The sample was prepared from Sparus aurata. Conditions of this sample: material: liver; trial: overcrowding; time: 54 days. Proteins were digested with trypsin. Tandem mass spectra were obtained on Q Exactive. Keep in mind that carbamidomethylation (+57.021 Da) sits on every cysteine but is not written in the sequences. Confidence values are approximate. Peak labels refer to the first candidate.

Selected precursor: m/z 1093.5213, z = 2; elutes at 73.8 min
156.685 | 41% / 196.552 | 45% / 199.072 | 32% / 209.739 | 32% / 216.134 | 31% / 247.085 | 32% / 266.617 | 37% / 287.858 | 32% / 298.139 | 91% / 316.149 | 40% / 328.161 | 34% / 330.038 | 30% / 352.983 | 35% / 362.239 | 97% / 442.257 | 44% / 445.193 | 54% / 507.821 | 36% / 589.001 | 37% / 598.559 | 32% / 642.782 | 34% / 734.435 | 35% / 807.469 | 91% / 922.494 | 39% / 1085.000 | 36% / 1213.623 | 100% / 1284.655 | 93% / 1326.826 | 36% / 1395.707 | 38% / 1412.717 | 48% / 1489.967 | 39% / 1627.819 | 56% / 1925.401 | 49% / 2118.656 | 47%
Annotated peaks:
y3 +SKK: 362.24
y7: 807.47
y8 +D: 922.49
y10 +YQ: 1213.62
y11 +A: 1284.66
y12 +Q: 1412.72
y14 +SQ: 1627.82
b3 +DTV: 316.15
b4 +E: 445.19
b2-H2O: 199.07
b3-H2O: 298.14
precursor-NH3++: 1085.00
int(SK): 216.13
int(QQA): 328.16
Candidates, best first:
  DTVENSQQAYQDAFNISKK	0.99
Mods: none
Theoretical neutral mass: 2185.0287 Da
Backbone bonds with an ion: 9 of 18
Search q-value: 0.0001
Protein: Tyrosine 3-monooxygenase/tryptophan 5-monooxygenase activation protein beta (YWHAB, A0A671UQC4)
Measured neutral mass: 2185.028 Da
Order taken from the database: D1-V3, S6-Q7, Y10-Q11, A13-I16, S17-K19